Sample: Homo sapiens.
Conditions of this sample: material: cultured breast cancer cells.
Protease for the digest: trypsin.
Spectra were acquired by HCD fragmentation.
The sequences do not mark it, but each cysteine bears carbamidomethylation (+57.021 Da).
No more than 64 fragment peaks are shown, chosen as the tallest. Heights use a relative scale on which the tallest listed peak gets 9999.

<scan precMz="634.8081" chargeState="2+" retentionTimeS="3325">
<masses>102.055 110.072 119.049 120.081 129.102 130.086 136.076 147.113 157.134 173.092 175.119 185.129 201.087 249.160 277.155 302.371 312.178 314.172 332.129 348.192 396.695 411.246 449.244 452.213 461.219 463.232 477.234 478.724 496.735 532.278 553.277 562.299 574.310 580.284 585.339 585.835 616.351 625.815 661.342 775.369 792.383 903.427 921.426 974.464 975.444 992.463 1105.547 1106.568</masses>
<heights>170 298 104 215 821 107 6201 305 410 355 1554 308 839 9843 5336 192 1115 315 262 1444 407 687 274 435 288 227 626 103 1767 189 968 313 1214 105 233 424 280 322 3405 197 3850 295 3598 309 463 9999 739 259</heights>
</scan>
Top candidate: YLAEMSYVHR
Match confidence: firm, 99%
Other possibilities: none found
Modified residues: none
Molecular formula: C57H85N15O16S
Theoretical neutral mass: 1267.6019 Da
Error: -0.2 ppm
Matched intensity: 92%
Species: Homo sapiens
Assignments:
- 992.463: y8
- 249.160: a2
- 136.076: imm. Y
- 277.155: b2
- 792.383: y6
- 921.426: y7
- 661.342: y5
- 496.735: y8²⁺
- 175.119: y1
- 348.192: b3
- 574.310: y4
- 312.178: y2
- 553.277: y9²⁺
- 201.087: AE internal
- 1105.547: y9
- 411.246: y3
- 477.234: b4
- 975.444: y8-NH3
- 452.213: y7-H2O²⁺
- 157.134: LA-CO internal
- 396.695: y6²⁺
- 173.092: AE-CO internal
- 314.172: LAE internal
- 185.129: LA internal
- 110.072: imm. H
- 461.219: y7²⁺
- 332.129: AEM internal
- 102.055: imm. E